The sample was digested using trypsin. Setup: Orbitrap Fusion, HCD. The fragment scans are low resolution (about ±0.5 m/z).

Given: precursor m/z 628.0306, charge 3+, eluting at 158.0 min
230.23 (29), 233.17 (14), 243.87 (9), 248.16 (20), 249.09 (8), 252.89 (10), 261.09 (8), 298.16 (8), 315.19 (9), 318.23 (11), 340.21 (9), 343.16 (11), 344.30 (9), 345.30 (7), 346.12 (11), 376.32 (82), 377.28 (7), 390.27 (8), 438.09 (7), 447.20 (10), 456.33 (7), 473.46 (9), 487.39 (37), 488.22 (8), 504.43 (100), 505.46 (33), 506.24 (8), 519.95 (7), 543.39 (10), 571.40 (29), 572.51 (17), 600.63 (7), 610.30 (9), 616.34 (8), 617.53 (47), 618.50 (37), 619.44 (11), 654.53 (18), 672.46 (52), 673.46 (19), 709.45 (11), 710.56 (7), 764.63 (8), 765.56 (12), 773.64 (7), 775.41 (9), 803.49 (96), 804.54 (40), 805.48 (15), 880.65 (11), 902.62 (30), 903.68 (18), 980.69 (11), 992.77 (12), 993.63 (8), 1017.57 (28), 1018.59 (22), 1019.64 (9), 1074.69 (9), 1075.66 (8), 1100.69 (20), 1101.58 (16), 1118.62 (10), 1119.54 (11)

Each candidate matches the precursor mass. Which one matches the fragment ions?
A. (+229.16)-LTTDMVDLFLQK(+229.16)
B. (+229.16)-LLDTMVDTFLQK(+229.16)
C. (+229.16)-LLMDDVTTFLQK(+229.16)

B fits best. Matched b and y fragment ions: 8 for A, 14 for B and 9 for C.

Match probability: 99%
Annotation:
y2(2+): 252.89
b1: 343.16
y1: 376.32
y1 isotope: 377.28
b2: 456.33
y2-NH3: 487.39
y2-NH3 isotope: 488.22
y2: 504.43
y2 isotope: 505.46
a3: 543.39
b3: 571.40
y3: 617.53
b4-H2O: 654.53
b4: 672.46
b4 isotope: 673.46
y4: 764.63
b5: 803.49
b5 isotope: 804.54
b6: 902.62
b6 isotope: 903.68
y6: 980.69
b7: 1017.57
b7 isotope: 1018.59
b8: 1118.62